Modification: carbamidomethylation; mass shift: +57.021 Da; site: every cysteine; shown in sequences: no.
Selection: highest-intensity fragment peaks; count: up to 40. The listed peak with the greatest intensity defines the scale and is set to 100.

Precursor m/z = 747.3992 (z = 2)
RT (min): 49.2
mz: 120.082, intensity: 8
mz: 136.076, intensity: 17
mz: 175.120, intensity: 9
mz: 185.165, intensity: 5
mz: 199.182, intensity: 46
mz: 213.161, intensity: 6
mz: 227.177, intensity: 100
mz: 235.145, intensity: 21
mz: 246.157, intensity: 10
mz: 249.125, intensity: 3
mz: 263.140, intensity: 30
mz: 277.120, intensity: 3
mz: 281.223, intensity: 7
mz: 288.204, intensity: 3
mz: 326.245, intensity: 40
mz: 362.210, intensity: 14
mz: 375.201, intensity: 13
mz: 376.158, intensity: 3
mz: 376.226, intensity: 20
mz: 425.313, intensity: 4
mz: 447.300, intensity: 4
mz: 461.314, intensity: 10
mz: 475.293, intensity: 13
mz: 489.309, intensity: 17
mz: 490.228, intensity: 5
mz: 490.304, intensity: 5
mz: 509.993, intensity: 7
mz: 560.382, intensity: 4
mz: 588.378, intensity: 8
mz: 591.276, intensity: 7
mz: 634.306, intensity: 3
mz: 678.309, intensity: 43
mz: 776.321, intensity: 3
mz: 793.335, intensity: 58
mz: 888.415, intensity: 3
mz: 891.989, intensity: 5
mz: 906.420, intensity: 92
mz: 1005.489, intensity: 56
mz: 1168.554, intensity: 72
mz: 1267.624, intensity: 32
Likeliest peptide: ILVYVLDSTDEAR
Reliability: 99%
Mods: none
Calculated mass: 1492.7773 Da
Precursor mass error: +4.4 ppm
Source protein: ADP-ribosylation factor-like protein 11 (ARL11, Q969Q4)
Measured neutral mass: 1492.784 Da
Assignments: imm. Y (136.076), y1 (175.120), int. LV-28 (185.165), a2 (199.182), int. LV (213.161), b2 (227.177), int. VY-28 (235.145), y2 (246.157), int. VY (263.140), b3 (326.245), int. VYV (362.210), y3 (375.201), int. LVY (376.226), a4 (461.314), int. LVYV (475.293), b4 (489.309), y4 (490.228), a5 (560.382), b5 (588.378), y5 (591.276), y6 (678.309), y7 (793.335), y8-18 (888.415), y8 (906.420), y9 (1005.489), y10 (1168.554), y11 (1267.624)

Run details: Source species: Homo sapiens. Fragmentation mode: HCD.